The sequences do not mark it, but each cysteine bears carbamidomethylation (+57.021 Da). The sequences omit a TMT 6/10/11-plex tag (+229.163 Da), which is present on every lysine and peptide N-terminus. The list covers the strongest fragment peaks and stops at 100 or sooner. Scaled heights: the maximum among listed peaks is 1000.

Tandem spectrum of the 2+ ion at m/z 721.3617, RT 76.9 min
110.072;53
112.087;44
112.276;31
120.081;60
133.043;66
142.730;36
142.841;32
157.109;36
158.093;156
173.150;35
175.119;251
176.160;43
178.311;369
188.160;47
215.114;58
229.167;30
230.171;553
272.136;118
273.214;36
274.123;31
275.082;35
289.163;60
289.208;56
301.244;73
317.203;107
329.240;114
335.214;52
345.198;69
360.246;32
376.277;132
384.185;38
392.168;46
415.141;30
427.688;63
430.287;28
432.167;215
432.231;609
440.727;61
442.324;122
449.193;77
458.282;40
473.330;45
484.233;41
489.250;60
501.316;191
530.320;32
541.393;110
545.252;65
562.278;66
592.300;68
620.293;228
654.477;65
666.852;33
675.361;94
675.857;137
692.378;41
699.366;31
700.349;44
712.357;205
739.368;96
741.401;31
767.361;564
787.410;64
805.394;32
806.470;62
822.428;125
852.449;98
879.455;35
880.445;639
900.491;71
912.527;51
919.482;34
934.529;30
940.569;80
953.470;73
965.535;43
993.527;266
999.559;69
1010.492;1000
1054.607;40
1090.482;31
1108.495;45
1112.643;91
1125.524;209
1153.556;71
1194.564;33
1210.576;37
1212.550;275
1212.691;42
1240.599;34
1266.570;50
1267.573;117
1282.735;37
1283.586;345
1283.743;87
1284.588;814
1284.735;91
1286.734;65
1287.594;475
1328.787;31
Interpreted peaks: y1 +R 175.119, y3 +GG 289.163, y4 +C 449.193, y5 +L 562.278, y6 +L 675.361, y7 +F 822.428, y8 +M 953.470, y9 +G 1010.492, y10 +D 1125.524, b1 +S 317.203, b2 +D 432.231, b3 +G 489.250, b4 +M 620.293, b5 +F 767.361, b6 +L 880.445, b7 +L 993.527, b8 +C 1153.556, b9 +G 1210.576, y1-H2O 157.109, y1-NH3 158.093, y2-NH3 215.114, y3-NH3 272.136, y4-NH3 432.167, y5-NH3 545.252, y10-NH3 1108.495, a1 289.208, a4 592.300, a5 739.368, a6 852.449, a7 965.535, prec-H2O^2 712.357, int LC 274.123, int CGG 275.082, R-NH3 immonium 112.087, F immonium 120.081, C(cam) immonium 133.043, intact tag 230.171
Shortlist:
1) SDGMFLLCGGR (confidence 0.99)
Mods: only the fixed ones | Formula: C58[13C]4H101N16[15N]O18S2 | Mass error: +2.2 ppm | Intensity explained: 54% | Observed mass: 1440.709 Da | Order not fixed by the main ion series: none

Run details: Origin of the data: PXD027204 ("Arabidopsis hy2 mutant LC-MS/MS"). The biological source of the sample is Arabidopsis thaliana. The sample: strain: Col-4; material: seedlings; genotype: wild type; medium: half-strength Murashige and Skoog, 1% sucrose, agar; fraction: 5. Cleavage enzyme: trypsin. Fragment spectra were generated by HCD and measured on Orbitrap Fusion Lumos.